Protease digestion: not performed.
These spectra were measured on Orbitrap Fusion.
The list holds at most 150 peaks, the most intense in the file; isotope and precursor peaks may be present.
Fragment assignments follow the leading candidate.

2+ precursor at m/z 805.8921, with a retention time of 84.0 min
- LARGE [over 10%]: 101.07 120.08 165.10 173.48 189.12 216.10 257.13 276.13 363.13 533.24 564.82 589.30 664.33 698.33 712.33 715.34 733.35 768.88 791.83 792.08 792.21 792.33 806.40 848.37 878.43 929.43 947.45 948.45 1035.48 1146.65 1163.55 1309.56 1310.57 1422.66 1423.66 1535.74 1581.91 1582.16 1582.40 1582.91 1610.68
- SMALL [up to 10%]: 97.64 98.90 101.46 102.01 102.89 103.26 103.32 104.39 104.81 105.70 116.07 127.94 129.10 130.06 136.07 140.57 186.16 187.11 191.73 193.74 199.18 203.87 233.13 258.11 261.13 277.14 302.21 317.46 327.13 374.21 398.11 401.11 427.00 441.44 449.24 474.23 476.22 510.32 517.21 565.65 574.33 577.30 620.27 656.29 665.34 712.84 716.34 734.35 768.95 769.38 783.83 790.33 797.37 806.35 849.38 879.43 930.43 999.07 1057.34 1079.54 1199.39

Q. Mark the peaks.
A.
101.07  Q immonium
120.08  F immonium
187.11  int. VS
189.12  y2
216.10  int. SQ
233.13  int. M(ox)I-CO
257.13  int. QQ
258.11  int. QE
261.13  int. M(ox)I
276.13  b2
277.14  b2 iso1
302.21  y3
363.13  int. SQM(ox)
374.21  int. M(ox)IL
449.24  y4
476.22  int. SQM(ox)I
533.24  b4
577.30  y5
620.27  b5
664.33  y6
665.34  y6 iso1
715.34  b6-H2O
733.35  b6
734.35  b6 iso1
797.37  parent-NH3^2+
848.37  b7
849.38  b7 iso1
878.43  y8
879.43  y8 iso1
929.43  b8-H2O
930.43  b8-H2O iso1
947.45  b8
948.45  b8 iso1
1309.56  b11
1310.57  b11 iso1
1422.66  b12
1423.66  b12 iso1
1535.74  b13

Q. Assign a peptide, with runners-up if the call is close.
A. FQQESLDVSQM(ox)ILG
Estimated confidence: 99%